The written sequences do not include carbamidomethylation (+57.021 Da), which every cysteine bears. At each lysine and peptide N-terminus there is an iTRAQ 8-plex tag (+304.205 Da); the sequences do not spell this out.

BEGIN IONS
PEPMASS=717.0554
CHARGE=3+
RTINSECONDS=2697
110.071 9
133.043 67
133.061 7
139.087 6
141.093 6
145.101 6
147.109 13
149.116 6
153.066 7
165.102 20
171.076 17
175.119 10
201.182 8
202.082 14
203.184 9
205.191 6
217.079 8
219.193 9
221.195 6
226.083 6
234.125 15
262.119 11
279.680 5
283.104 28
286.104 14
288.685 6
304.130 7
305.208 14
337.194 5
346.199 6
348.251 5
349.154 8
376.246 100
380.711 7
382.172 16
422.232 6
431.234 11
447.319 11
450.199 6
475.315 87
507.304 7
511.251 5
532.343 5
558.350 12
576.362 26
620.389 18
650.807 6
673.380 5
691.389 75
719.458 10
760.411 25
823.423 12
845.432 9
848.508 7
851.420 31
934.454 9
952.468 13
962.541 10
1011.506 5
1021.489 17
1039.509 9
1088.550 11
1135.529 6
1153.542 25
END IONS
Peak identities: 175.119 y1, 845.432 y7, 1088.550 y10, 507.304 b2, 620.389 b3, 719.458 b4, 848.508 b5, 962.541 b6, 110.071 imm H
Call: TTIVENVGSVEGLAYHR
Reliability: strong
Modifications: only the fixed ones
Chemical formula: C87[13C]7H153N26[15N]O30
Monoisotopic mass: 2148.1482 Da
Explained intensity: 9%
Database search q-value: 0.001
Measured neutral mass: 2148.144 Da

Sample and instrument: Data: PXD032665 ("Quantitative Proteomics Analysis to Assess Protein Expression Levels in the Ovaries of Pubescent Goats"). Sample origin: Capra hircus. Sample details: strain: Anhui white goat; material: ovary; itraq mix: prepubertal and pubertal ovaries. The sample was digested using trypsin. Data acquired on Q Exactive HF.